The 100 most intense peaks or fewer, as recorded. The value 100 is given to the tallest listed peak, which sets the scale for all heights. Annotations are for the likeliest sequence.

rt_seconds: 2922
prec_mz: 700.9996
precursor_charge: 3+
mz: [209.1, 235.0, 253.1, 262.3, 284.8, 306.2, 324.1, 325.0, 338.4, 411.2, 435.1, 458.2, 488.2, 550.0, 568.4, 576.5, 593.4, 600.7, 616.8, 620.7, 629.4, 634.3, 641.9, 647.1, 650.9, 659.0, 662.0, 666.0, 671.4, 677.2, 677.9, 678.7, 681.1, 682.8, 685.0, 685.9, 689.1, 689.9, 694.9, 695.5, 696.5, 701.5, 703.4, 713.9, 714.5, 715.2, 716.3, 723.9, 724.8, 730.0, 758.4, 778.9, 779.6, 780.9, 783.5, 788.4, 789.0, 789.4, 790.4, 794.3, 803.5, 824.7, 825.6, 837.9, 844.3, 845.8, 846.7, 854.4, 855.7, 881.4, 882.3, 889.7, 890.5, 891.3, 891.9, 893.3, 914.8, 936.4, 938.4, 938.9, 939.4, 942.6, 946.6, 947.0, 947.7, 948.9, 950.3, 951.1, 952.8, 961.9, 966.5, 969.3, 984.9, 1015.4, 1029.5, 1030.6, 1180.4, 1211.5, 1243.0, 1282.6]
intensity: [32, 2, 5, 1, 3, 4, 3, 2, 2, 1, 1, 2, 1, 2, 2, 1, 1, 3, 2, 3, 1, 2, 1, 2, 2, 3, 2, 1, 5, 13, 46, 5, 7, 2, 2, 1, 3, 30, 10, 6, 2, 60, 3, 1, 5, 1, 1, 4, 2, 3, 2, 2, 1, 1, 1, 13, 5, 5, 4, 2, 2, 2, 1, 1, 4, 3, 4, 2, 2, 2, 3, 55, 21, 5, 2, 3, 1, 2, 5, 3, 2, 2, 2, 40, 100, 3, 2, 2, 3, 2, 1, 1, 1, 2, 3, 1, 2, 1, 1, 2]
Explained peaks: 714.5: y7, 1029.5: y9 +WE, 723.9: y12++ +FNR, 788.4: y13++ +E, 889.7: y15++ +SD, 947.0: y16++ +D, 677.2: y17+++ +H, 209.1: b2 +AH, 324.1: b3 +D, 730.0: b12++, 758.4: b13++ +G, 306.2: b3-H2O, 1030.6: y9 13C
Likeliest peptide: AHDSDEFNRWEAGQVLAR (99%)
Chemical formula: C90H133N29O30; Monoisotopic mass: 2099.9773 Da; Error: -0.2 ppm; Matched intensity: 28%; Bonds covered: 9 of 17; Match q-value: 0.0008; Order not fixed by the main ion series: S4-D5, F7-R9, W10-E11, Q14-R18

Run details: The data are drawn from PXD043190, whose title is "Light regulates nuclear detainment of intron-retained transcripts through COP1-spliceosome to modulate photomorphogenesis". Sample from Arabidopsis thaliana. The sample: genotype: DCS5 overexpression (YFP tag); treatment: immunoprecipitation bait DCS5 (YFP tag). Enzyme used for proteolysis: trypsin. Acquisition: HCD on Orbitrap Fusion. Low-resolution MS/MS; allow 0.5 m/z on fragment masses.